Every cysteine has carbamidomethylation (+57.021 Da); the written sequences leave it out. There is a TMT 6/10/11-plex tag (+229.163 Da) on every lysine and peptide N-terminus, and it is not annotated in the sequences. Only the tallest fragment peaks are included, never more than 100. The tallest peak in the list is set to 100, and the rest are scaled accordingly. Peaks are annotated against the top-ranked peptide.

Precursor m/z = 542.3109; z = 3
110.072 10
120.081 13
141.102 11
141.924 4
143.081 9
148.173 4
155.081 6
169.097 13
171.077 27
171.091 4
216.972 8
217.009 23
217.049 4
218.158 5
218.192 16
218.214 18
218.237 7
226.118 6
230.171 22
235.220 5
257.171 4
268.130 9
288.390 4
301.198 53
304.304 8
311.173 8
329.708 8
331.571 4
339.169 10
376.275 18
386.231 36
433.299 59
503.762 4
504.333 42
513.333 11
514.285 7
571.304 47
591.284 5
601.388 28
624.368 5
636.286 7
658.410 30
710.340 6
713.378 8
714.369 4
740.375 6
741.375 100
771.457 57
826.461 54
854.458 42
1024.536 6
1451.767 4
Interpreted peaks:
376.275  y1+
433.299  y2+
504.333  y3+
601.388  y4+
301.198  y4++
658.410  y5+
329.708  y5++
771.457  y6+
386.231  y6++
514.285  b4+
571.304  b5+
741.375  b7+
854.458  b8+
1024.536  b10+
713.378  a7+
826.461  a8+
141.102  internal PA-CO
143.081  internal GP[+15.9949]-CO
155.081  internal GP
169.097  internal PA
171.077  internal GP[+15.9949]
226.118  internal GPA
268.130  internal P[+15.9949]GP
339.169  internal P[+15.9949]GPA
230.171  whole tag
First choice: GGP[+15.9949]GGP[+15.9949]GLP[+15.9949]GPAGK (prob. 35%)
Measured neutral mass: 1623.911 Da

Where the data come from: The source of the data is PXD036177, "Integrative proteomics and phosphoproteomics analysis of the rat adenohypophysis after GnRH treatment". Sample origin: Rattus norvegicus. Digested with trypsin. The fragmentation method was HCD, and the measurements were made on Q Exactive HF.